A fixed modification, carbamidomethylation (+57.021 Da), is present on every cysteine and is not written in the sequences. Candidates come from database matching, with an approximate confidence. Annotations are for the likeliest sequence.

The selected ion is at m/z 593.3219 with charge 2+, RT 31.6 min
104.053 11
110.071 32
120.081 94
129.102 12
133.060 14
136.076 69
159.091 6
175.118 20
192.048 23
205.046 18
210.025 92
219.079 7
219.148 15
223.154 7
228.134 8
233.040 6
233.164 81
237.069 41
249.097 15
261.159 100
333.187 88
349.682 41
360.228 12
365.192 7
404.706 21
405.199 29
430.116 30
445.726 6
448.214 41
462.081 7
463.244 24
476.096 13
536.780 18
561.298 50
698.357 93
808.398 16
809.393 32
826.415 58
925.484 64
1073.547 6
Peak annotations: 175.12 [y1+], 333.19 [y3+], 448.21 [y4+], 561.30 [y5+], 698.36 [y6+], 349.68 [y6++], 826.42 [y7+], 925.48 [y8+], 463.24 [y8++], 536.78 [y9++], 261.16 [b2+], 360.23 [b3+], 808.40 [y7-H2O+], 809.39 [y7-NH3+], 404.71 [y7-H2O++], 405.20 [y7-NH3++], 233.16 [a2+], 228.13 [internal-VQ], 365.19 [internal-VQH], 110.07 [imm H], 120.08 [imm F]
Best candidate: IFVQHIDTGR (prob. 99%)
Monoisotopic mass: 1184.6302 Da
Precursor mass error: -0.8 ppm
Share of listed intensity explained: 70%
Bond coverage: 8 of 9
Stretches of unproven order: T8-G9

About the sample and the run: The proteins were cleaved with trypsin. Mass spectrometer: Q Exactive.